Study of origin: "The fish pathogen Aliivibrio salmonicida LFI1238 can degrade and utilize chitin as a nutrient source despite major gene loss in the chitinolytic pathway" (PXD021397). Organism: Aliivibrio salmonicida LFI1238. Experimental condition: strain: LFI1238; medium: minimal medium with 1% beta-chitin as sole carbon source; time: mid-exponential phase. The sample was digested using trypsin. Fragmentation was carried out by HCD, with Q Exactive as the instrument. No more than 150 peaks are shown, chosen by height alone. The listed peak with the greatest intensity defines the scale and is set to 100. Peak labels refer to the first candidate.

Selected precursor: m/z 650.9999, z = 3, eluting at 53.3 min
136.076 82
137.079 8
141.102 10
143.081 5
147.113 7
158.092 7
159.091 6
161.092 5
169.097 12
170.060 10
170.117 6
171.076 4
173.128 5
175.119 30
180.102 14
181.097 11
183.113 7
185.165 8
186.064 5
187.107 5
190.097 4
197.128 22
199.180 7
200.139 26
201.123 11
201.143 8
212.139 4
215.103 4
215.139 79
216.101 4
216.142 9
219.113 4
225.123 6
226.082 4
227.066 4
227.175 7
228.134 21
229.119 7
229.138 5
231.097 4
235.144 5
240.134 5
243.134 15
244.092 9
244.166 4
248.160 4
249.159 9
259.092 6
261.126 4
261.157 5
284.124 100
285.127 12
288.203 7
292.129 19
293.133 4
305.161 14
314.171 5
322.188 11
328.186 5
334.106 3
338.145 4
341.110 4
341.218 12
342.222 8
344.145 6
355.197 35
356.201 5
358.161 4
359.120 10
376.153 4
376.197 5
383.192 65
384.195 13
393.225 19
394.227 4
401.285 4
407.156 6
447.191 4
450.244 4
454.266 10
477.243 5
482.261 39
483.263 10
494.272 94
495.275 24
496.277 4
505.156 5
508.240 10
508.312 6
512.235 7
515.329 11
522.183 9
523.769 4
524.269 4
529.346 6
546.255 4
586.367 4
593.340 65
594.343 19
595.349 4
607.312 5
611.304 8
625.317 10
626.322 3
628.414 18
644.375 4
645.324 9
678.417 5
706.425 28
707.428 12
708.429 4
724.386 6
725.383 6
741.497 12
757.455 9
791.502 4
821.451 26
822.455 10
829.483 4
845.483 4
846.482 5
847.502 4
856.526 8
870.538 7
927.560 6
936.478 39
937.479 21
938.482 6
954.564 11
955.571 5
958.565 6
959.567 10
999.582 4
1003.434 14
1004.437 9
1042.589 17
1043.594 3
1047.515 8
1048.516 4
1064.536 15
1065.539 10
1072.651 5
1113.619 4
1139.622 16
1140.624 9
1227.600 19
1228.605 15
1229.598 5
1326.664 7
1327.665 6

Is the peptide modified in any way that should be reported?
None.

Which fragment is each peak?
136.076 (Y immonium), 137.079 (Y immonium iso1), 141.102 (int. PA-CO), 158.092 (y1-NH3), 169.097 (int. PA), 173.128 (int. VT-CO), 175.119 (y1), 183.113 (int. VT-H2O), 187.107 (int. DV-CO), 201.123 (int. VT), 215.103 (int. DV), 215.139 (a2), 216.142 (a2 iso1), 219.113 (int. AF), 225.123 (b2-H2O), 229.119 (int. DL), 243.134 (b2), 244.092 (int. QD), 284.124 (int. PAD), 285.127 (int. PAD iso1), 292.129 (int. YQ), 293.133 (int. YQ iso1), 305.161 (y2-NH3), 314.171 (int. DVV), 322.188 (y2), 328.186 (int. DLV), 344.145 (int. DDL), 359.120 (int. QDD), 376.197 (y3-NH3), 383.192 (int. PADV), 384.195 (int. PADV iso1), 393.225 (y3), 394.227 (y3 iso1), 407.156 (int. YQD), 477.243 (y4-NH3), 482.261 (int. PADVV), 483.263 (int. PADVV iso1), 494.272 (y4), 495.275 (y4 iso1), 496.277 (y4 iso2), 508.240 (b5-H2O), 522.183 (int. YQDD), 523.769 (y9-H2O++), 524.269 (y9-H2O++ iso1), 593.340 (y5), 594.343 (y5 iso1), 595.349 (y5 iso2), 607.312 (b6-H2O), 625.317 (b6), 626.322 (b6 iso1), 645.324 (p-NH3+++), 706.425 (y6), 707.428 (y6 iso1), 708.429 (y6 iso2), 724.386 (b7), 821.451 (y7), 822.455 (y7 iso1), 936.478 (y8), 937.479 (y8 iso1), 938.482 (y8 iso2), 1047.515 (y9-NH3), 1048.516 (y9-NH3 iso1), 1064.536 (y9), 1065.539 (y9 iso1), 1227.600 (y10), 1228.605 (y10 iso1), 1229.598 (y10 iso2), 1326.664 (y11), 1327.665 (y11 iso1)

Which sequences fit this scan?
EIPADVVYQDDLVTAFR
Match confidence: very strong, 99%
Alternative assignments: none found

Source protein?
HIT family protein (VSAL_I1295, B6EK30), residues 14 to 30.

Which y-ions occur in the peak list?
y1, y2, y3, y4, y5, y6, y7, y8, y9, y10 and y11.